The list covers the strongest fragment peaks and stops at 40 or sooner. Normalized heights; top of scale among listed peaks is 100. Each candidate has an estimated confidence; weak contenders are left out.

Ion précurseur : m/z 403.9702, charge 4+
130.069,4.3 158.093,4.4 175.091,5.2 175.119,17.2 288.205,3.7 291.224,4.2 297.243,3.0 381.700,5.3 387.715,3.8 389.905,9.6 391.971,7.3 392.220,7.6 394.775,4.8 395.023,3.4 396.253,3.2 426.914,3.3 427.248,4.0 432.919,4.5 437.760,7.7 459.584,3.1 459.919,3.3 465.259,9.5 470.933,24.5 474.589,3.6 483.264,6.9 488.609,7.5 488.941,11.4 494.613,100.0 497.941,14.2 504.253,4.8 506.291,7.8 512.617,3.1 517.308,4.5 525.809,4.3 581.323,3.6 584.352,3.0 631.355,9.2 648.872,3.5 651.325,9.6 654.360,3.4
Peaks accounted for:
158.093	y1-NH3
175.091	a2
175.119	y1
389.905	y9³⁺
432.919	y10³⁺
437.760	y7²⁺
470.933	y11³⁺
494.613	y12³⁺
506.291	y8²⁺
517.308	y4
584.352	y9²⁺
631.355	y5
648.872	y10²⁺
Ranked matches:
1. MANEK[Dimethyl]HSK[Dimethyl]NITQR: fairly high, 90%
PTMs: dimethylation on K5 and dimethylation on K8 | Theoretical neutral mass: 1611.8515 Da | Error: +0.1 ppm | Intensity explained: 58%

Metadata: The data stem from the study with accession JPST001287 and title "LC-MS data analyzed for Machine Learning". The sample was taken from Mus musculus. Conditions of this sample: strain: C57BL/6; material: liver; health: healthy adult male; extract: tryptic and Lys-C peptides; mix: light and heavy dimethyl-labelled liver digest 1:1. The protease here was trypsin. Acquired on Q Exactive.